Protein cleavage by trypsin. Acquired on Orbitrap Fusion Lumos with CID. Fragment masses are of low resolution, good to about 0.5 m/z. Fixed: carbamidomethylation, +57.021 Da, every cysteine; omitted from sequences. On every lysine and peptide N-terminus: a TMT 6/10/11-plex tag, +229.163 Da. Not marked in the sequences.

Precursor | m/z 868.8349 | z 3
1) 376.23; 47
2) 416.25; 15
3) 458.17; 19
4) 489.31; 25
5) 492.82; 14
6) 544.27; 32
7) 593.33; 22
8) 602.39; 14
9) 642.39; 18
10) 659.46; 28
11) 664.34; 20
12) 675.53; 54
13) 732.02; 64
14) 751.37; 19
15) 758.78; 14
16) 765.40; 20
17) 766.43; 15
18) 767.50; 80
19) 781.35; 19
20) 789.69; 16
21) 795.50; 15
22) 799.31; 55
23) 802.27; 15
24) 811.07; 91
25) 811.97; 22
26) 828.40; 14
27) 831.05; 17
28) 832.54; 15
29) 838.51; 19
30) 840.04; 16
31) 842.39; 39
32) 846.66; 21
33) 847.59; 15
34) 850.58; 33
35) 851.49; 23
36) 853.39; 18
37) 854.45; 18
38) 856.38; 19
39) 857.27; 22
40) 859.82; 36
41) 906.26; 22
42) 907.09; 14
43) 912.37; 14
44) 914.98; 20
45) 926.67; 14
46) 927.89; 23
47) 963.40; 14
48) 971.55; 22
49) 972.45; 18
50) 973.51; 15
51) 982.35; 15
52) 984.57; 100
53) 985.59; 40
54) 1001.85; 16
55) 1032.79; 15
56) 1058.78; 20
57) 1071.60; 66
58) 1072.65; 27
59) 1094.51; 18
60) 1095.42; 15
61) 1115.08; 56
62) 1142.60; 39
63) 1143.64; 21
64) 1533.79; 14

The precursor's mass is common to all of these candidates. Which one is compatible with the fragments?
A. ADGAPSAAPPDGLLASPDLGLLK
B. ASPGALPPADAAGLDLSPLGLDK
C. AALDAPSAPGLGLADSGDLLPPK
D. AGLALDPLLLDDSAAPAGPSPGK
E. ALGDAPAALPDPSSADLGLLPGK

A, namely ADGAPSAAPPDGLLASPDLGLLK. Matched b and y ions by option: 14 for A, 3 for B, 3 for C, 3 for D and 2 for E.

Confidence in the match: 0.99
Annotation:
y1	376.23
y2	489.31
y3	602.39
y4	659.46
y7	984.57
y7++	492.82
y8	1071.60
y9	1142.60
b2	416.25
b4	544.27
b7	799.31
b13++	675.53
b14++	732.02
b15	1533.79
b15++	767.50
b16++	811.07
b17++	859.82
b20++	1001.85
b21++	1058.78
b22++	1115.08
y4-NH3	642.39
b7-H2O	781.35
b17-H2O++	850.58
a8	842.39
y7 isotope	985.59
y8 isotope	1072.65
y9 isotope	1143.64